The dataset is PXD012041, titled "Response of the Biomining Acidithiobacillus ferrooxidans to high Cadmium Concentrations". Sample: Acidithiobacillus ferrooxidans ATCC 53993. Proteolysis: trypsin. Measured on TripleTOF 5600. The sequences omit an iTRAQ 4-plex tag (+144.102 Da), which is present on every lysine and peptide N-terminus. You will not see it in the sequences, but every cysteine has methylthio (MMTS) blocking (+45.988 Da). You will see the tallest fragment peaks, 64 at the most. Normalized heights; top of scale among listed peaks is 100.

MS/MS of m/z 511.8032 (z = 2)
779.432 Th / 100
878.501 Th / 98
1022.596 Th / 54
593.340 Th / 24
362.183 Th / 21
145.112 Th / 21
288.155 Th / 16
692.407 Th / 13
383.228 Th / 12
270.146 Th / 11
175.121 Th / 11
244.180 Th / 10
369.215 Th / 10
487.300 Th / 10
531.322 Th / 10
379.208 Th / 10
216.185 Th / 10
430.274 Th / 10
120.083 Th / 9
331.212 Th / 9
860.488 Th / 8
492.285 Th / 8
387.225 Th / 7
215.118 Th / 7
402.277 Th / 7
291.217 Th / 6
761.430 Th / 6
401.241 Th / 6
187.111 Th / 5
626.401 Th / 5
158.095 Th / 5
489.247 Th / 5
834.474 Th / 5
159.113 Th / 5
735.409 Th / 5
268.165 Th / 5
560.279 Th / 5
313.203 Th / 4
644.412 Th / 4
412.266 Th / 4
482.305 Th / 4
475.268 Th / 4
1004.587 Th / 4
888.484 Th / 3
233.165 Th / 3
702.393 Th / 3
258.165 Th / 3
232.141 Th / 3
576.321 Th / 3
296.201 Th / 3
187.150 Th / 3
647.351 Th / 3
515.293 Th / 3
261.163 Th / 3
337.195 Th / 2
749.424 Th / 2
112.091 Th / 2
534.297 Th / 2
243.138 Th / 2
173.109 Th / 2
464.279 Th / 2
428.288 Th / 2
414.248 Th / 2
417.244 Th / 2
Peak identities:
| m/z | ion |
|---|---|
| 175.121 | y1 |
| 232.141 | y2 |
| 379.208 | y3 |
| 492.285 | y4 |
| 593.340 | y5 |
| 692.407 | y6 |
| 779.432 | y7 |
| 244.180 | b1 |
| 331.212 | b2 |
| 430.274 | b3 |
| 531.322 | b4 |
| 644.412 | b5 |
| 158.095 | y1-NH3 |
| 215.118 | y2-NH3 |
| 362.183 | y3-NH3 |
| 475.268 | y4-NH3 |
| 576.321 | y5-NH3 |
| 761.430 | y7-H2O |
| 313.203 | b2-H2O |
| 412.266 | b3-H2O |
| 626.401 | b5-H2O |
| 216.185 | a1 |
| 402.277 | a3 |
| 270.146 | internal SVT-H2O |
| 288.155 | internal SVT |
| 401.241 | internal SVTI |
| 120.083 | imm F |
Best hit: VSVTIFGR
Confidence in the match: very high
PTMs: only the fixed ones | Molecular formula: C44[13C]3H79N12[15N]O12 | Calculated monoisotopic mass: 1021.6042 Da | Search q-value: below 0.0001 | Source protein: Transcription termination/antitermination protein NusG (nusG, A0A2W1KJN1) | Species: Acidithiobacillus ferrooxidans | Residues whose order the peaks leave open: none